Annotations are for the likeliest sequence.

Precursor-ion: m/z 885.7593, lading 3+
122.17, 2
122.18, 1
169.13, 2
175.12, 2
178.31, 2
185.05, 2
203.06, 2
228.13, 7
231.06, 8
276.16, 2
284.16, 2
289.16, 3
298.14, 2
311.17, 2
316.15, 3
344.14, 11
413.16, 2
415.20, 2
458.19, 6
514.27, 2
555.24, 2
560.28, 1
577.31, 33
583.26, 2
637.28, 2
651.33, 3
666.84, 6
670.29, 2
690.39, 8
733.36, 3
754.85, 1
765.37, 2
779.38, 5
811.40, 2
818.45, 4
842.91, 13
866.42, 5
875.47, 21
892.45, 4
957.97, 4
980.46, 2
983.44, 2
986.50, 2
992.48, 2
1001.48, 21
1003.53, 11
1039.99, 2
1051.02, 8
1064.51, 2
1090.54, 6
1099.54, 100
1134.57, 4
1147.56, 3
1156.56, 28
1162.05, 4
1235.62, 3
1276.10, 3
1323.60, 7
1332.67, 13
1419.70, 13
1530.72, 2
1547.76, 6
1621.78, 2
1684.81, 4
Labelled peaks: 175.12 is y_1; 203.06 is a_2; 228.13 is int(IN); 231.06 is b_2; 276.16 is y_2; 284.16 is int(PVS); 289.16 is y_5(2+); 311.17 is int(NPV); 316.15 is a_3; 344.14 is b_3; 415.20 is int(PVSM); 458.19 is b_4; 514.27 is int(PVSMV); 555.24 is b_5; 560.28 is y_5-NH3; 577.31 is y_5; 637.28 is b_6-NH3; 651.33 is int(PVSMVH); 666.84 is y_12(2+); 690.39 is y_6; 765.37 is y_14-H2O(2+); 818.45 is y_7; 842.91 is y_15(2+); 875.47 is y_8; 892.45 is y_16(2+); 957.97 is y_17(2+); 983.44 is b_18(2+); 986.50 is y_9-NH3; 992.48 is y_18-H2O(2+); 1001.48 is y_18(2+); 1003.53 is y_9; 1039.99 is b_19(2+); 1051.02 is y_19(2+); 1090.54 is y_20-H2O(2+); 1099.54 is y_20(2+); 1134.57 is y_10; 1147.56 is y_21-H2O(2+); 1156.56 is y_21(2+); 1235.62 is y_11; 1323.60 is b_12; 1332.67 is y_12; 1419.70 is y_13; 1547.76 is y_14; 1684.81 is y_15
Peptide call: DDINPVSMVHQSPTMQGQLPGFTR (very strong, 99%)
Modifications: none | Share of listed intensity explained: 89% | Neutral mass: 2654.256 Da | Residues whose order the peaks leave open: P20-F22

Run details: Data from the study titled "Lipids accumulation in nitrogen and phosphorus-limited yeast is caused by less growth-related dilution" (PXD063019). The study covers Yarrowia lipolytica and Rhodotorula toruloides. Recorded for this sample: strain: IFO0880; material: cells; method: label-free data-dependent acquisition, Orbitrap Fusion Lumos. The proteins underwent trypsin digestion. The fragments were produced by HCD.